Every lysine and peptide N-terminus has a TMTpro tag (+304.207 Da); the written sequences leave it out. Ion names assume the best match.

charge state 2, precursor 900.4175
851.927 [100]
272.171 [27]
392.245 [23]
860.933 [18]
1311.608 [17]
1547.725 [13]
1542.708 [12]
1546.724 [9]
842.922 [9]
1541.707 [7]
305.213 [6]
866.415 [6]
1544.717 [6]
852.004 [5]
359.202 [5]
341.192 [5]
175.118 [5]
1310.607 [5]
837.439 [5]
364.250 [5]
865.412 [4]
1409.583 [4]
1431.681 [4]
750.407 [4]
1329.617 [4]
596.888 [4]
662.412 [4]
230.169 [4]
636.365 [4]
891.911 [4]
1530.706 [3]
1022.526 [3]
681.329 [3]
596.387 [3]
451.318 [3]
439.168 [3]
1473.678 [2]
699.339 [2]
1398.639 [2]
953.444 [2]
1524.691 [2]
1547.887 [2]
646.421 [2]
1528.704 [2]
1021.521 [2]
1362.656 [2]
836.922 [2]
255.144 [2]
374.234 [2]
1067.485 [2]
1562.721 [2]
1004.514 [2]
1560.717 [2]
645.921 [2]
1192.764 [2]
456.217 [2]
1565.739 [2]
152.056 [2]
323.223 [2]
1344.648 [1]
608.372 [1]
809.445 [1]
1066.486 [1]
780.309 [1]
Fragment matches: {"y2": 272.171, "b1": 392.245, "intact tag": 305.213, "y3-H3PO4": 341.192, "y1": 175.118, "y12-H3PO4": 1310.607, "b5": 837.439, "a1": 364.250, "y8-H3PO4": 865.412, "b4": 750.407, "b3": 636.365, "y6-H3PO4": 681.329, "y3": 439.168, "b7": 1021.521, "y2-NH3": 255.144, "y4-H3PO4": 456.217, "a3": 608.372, "a5": 809.445, "y10-H3PO4": 1066.486}
Best hit: SPFNSPSPQDS(ph)PR
Estimated probability: 0.80
Next best: SPFNSPS(ph)PQDSPR - 0.10

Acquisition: Experimental condition: fraction: 1. Proteolytic enzyme: trypsin. Fragmentation | HCD.